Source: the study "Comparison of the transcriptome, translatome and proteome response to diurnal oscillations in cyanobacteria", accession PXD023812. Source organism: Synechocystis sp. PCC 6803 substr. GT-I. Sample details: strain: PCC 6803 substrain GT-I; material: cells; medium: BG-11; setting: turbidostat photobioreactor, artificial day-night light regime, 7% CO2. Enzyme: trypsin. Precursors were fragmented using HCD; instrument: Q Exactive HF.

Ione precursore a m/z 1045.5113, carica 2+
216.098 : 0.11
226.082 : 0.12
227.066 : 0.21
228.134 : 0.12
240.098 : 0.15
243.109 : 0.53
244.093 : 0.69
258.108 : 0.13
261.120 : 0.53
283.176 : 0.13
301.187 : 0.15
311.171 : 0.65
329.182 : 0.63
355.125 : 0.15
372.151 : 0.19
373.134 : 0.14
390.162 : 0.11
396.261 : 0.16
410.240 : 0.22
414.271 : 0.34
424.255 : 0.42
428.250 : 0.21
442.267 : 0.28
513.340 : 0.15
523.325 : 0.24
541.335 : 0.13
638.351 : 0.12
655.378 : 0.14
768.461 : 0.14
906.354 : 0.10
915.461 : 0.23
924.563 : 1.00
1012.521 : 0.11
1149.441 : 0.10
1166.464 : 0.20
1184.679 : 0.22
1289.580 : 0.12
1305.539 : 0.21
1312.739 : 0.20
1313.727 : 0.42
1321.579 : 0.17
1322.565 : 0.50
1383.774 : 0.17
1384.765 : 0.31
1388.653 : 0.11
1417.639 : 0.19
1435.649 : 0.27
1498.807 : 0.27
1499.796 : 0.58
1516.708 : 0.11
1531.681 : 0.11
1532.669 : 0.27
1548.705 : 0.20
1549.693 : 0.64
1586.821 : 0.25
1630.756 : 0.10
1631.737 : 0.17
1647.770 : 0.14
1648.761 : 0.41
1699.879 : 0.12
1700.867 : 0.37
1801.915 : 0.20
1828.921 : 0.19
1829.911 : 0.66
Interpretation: LGGTIVNIRPYQ[+0.9840]ADSNEQN
Estimated probability: 65%
Lower-ranked matches: LGGTIVNIRPYQADSN[+0.9840]EQN, probability 30%
Localization is not certain.
Observed mass: 2089.008 Da
Fragment matches (top candidate):
mz,ion
924.563,b_9
244.093,y_2-NH3
1829.911,b_17
311.171,b_4-H2O
1549.693,y_13
329.182,b_4
1499.796,b_14
261.120,y_2
243.109,y_2-H2O
1322.565,y_11
1313.727,b_12
424.255,b_5-H2O
1648.761,y_14
1700.867,b_16
414.271,a_5
1384.765,b_13
442.267,b_5
1532.669,y_13-NH3
1435.649,y_12
1586.821,b_15
523.325,b_6-H2O
915.461,b_17++
1184.679,b_11
1305.539,y_11-NH3
428.250,int(TIVN)
1166.464,y_10
1801.915,a_17
372.151,y_3-H2O
1417.639,y_12-H2O
1631.737,y_14-NH3
513.340,a_6
301.187,a_4
240.098,int(EQ-H2O)
768.461,b_8
373.134,y_3-NH3
655.378,b_7
258.108,int(EQ)
541.335,b_6
228.134,b_3
638.351,b_7-NH3
216.098,int(GGT)
1531.681,y_13-H2O
390.162,y_3
1149.441,y_10-NH3
1630.756,y_14-H2O
906.354,y_8